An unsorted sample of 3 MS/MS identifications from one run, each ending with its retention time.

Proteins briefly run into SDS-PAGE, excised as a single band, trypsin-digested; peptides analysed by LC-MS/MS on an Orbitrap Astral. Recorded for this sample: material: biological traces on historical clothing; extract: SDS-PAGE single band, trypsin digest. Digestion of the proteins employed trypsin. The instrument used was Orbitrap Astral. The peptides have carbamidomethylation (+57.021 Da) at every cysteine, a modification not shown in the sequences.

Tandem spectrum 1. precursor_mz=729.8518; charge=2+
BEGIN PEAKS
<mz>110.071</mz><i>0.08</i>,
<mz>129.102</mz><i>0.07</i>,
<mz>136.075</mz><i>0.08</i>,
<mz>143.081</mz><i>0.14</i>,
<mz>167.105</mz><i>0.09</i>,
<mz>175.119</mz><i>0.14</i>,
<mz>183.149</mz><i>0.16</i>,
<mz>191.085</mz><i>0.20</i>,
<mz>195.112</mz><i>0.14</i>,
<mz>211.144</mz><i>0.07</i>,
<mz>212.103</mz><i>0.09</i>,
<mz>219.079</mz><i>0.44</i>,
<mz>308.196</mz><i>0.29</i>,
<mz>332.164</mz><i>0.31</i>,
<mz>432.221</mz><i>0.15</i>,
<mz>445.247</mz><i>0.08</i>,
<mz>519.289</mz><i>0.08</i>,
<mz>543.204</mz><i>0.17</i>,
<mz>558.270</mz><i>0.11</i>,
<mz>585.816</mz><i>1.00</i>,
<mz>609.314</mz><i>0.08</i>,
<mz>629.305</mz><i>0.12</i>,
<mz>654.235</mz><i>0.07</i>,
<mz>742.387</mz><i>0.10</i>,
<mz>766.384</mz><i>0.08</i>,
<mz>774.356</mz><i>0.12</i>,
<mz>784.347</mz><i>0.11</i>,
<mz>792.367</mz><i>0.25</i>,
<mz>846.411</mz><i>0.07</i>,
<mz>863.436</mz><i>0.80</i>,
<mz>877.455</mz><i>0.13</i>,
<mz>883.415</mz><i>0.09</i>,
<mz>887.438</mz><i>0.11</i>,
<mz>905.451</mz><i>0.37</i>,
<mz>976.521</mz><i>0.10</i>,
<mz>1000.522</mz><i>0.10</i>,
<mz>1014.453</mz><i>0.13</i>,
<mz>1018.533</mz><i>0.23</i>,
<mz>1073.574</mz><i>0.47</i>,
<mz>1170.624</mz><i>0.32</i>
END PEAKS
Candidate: SMLLMVLQHEEE
Match confidence: very high
What each peak is: imm(H) = 110.071 | a2 = 191.085 | b2 = 219.079 | b3 = 332.164 | b4 = 445.247 | y4 = 543.204 | y5-NH3 = 654.235 | y6 = 784.347 | y7 = 883.415 | y8 = 1014.453
Another precursor seems to contribute: YLGHSSFILPPLPNTQFTR (3+), giving y1 = 175.119 | b5 = 558.270 | y6 = 766.384 | b7 = 792.367 | y7 = 863.436 | b8 = 905.451 | y8 = 976.521 | b9 = 1018.533 | y9 = 1073.574 | y10 = 1170.624
Retention time: 30.7 min

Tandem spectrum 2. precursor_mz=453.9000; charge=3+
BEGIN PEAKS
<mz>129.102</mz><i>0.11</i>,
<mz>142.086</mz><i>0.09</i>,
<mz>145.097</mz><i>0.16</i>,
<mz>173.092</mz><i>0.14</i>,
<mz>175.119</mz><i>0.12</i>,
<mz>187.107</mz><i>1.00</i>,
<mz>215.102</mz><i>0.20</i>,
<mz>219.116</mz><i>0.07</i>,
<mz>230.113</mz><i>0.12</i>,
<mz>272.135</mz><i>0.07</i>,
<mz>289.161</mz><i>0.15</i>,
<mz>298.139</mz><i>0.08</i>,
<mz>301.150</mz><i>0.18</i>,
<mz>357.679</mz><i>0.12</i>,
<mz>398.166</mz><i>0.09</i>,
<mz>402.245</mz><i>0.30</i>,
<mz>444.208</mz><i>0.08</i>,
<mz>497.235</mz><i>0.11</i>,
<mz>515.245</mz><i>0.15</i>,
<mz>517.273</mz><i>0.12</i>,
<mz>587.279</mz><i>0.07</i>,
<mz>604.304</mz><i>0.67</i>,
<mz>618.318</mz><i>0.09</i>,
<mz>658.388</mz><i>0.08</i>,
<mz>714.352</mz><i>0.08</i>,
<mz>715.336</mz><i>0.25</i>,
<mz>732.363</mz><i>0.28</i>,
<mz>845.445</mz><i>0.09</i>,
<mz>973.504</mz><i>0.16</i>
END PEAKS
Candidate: DVTAGAIQSDINR
Match confidence: very high
What each peak is: internal-TA-CO = 145.097 | internal-TA = 173.092 | y1 = 175.119 | a2 = 187.107 | b2 = 215.102 | internal-TAG = 230.113 | y2-NH3 = 272.135 | y2 = 289.161 | b3-H2O = 298.139 | internal-TAGA = 301.150 | y6-H2O++ = 357.679 | y3 = 402.245 | b5 = 444.208 | b6-H2O = 497.235 | b6 = 515.245 | y4 = 517.273 | y5-NH3 = 587.279 | y5 = 604.304 | y6-H2O = 714.352 | y6-NH3 = 715.336 | y6 = 732.363 | y7 = 845.445 | y9 = 973.504
Retention time: 19.5 min

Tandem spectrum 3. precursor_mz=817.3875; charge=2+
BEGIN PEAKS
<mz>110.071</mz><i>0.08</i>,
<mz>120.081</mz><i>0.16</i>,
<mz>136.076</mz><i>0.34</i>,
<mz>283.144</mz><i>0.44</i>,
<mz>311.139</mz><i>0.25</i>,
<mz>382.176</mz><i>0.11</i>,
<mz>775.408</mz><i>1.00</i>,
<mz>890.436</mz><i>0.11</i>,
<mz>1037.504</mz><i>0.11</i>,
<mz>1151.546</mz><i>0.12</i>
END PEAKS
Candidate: YFATNFDPEINFR
Match confidence: very high
What each peak is: imm(F) = 120.081 | imm(Y) = 136.076 | a2 = 283.144 | b2 = 311.139 | b3 = 382.176 | y6 = 775.408 | y7 = 890.436 | y8 = 1037.504 | y9 = 1151.546
Retention time: 29.9 min